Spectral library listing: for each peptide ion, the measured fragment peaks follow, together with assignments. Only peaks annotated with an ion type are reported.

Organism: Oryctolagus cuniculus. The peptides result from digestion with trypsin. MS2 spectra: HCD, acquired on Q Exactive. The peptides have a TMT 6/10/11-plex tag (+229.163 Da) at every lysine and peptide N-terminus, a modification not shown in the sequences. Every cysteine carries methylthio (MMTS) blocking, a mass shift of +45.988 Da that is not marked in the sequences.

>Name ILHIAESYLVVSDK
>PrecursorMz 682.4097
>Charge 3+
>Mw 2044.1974
mass/charge  I(rel) (%)  assignment
-----------------------------------
    110.072          54       imm H
    136.075          30       imm Y
    230.170          56  intact tag
    297.202          60       b3 2+
    343.254          22          b1
    353.743          26       b4 2+
    376.275          58          y1
    389.262          51       b5 2+
    453.783          47       b6 2+
    456.338          46          b2
    488.295          57   b7-H2O 2+
    491.300          17          y2
    497.300          54       b7 2+
    578.334          56          y3
    593.397         100          b3
    677.401          57          y4
//
Estimated confidence: very high

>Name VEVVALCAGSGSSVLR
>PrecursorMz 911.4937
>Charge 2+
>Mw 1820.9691
mass/charge  I(rel) (%)  assignment
-----------------------------------
    158.092          10      y1-NH3
    175.119          38          y1
    230.170         100  intact tag
    301.243          38          a1
    329.238          32          b1
    458.280          63          b2
    529.355          12          a3
    557.349          47          b3
    656.418          28          b4
    727.454          32          b5
    833.446          10          y9
    840.535          19          b6
    982.442          13         y10
    989.534          16          b7
   1095.533          12         y11
   1166.559          19         y12
   1265.629          11         y13
   1364.707          13         y14
//
Estimated confidence: very high

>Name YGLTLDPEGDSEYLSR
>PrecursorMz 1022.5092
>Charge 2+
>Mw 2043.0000
mass/charge  I(rel) (%)  assignment
-----------------------------------
    112.087           4   imm R-NH3
    136.076          18       imm Y
    175.119          21          y1
    227.102           7     int(PE)
    230.170          68  intact tag
    245.124           7      y2-NH3
    262.150           9          y2
    284.124           4    int(PEG)
    365.239          20          a1
    380.146           4    int(SEY)
    393.233          19          b1
    399.152           5   int(DPEG)
    422.258           4          a2
    450.255          22          b2
    535.344          13          a3
    538.297          13          y4
    563.337          23          b3
    664.386          17          b4
    754.371          44          y6
    777.469          10          b5
    892.497          60          b6
    926.418          12          y8
   1152.516         100         y10
//
Estimated confidence: very high

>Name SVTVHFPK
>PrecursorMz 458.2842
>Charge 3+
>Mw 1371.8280
mass/charge  I(rel) (%)  assignment
-----------------------------------
    110.072         100       imm H
    120.081           9       imm F
    230.170          11  intact tag
    376.275          17          y1
    416.269           4          b2
    473.328          34          y2
    499.307           5      b3-H2O
    517.318          20          b3
    588.392           5          a4
    598.379           7      b4-H2O
    616.386          20          b4
//
Estimated confidence: very high

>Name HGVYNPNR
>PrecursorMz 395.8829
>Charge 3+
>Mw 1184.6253
mass/charge  I(rel) (%)  assignment
-----------------------------------
    110.072           3       imm H
    112.087           4   imm R-NH3
    136.076         100       imm Y
    158.092           6      y1-NH3
    175.119          30          y1
    184.109           3  int(NP-CO)
    184.118          49       b1 2+
    193.611           6       y3 2+
    212.103           9     int(NP)
    212.629          13       b2 2+
    230.170          23  intact tag
    262.163           2       b3 2+
    272.135          14      y2-NH3
    278.114           3     int(YN)
    289.162           9          y2
    339.234           6          a1
    367.229          18          b1
    368.204           4      y3-H2O
    369.188          15      y3-NH3
    386.214          45          y3
    424.250          54          b2
    483.231           9      y4-NH3
    495.324          17          a3
    500.257          15          y4
    523.319          27          b3
    646.295           2      y5-NH3
    658.388           2          a4
    663.321          11          y5
    686.382           2          b4
//
Estimated confidence: very high